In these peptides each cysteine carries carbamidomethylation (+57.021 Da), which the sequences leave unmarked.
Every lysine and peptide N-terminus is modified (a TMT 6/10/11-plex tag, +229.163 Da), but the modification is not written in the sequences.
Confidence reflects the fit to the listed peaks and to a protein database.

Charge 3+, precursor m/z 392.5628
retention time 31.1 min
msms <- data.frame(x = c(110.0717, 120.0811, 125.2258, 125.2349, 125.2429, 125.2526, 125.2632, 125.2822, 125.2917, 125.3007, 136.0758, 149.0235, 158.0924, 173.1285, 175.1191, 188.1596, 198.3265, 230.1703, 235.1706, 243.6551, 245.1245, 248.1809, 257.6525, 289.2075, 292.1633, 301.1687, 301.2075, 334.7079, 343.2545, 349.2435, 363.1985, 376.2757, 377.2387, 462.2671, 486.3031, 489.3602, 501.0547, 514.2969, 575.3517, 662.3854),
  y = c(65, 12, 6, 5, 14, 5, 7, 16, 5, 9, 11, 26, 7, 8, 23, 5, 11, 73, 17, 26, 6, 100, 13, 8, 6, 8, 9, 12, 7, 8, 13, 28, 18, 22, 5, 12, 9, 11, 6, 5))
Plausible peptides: {"FHSLVTSR": "secure"}
Modified residues: only the fixed ones
Formula: C50[13C]4H87N14[15N]O14
Matched intensity: 46%
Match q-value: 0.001
Protein: Target of myb1 like 2 membrane trafficking protein (TOM1L2, A0A8C4ZX79)
Protein positions: 85-92
Protein's organism: Gadus morhua
Observed mass: 1174.667 Da
Residues the ladder does not order: T6-S7
Fragment ions:
* 175.12 = y1 +R
* 363.20 = y3 +TS
* 462.27 = y4 +V
* 575.35 = y5 +L
* 662.39 = y6 +S
* 377.24 = b1 +F
* 514.30 = b2 +H
* 257.65 = b2++
* 301.17 = b3++ +S
* 158.09 = y1-NH3
* 245.12 = y2-NH3
* 292.16 = b3-H2O++
* 349.24 = a1
* 486.30 = a2
* 110.07 = H immonium
* 120.08 = F immonium
* 230.17 = cleaved tag

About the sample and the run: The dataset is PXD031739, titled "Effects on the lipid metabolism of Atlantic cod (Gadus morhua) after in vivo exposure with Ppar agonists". The origin of the sample is Gadus morhua. Juvenile male Atlantic cod were injected with the Ppar agonists WY-14,643 or GW501516 at low and high dose, or with solvent control. Liver proteomics with TMT 10-plex labelling was used to study effects on lipid metabolism. Conditions of this sample: material: liver. For digestion, trypsin was used. The spectra come from Q Exactive, and fragmentation was by HCD.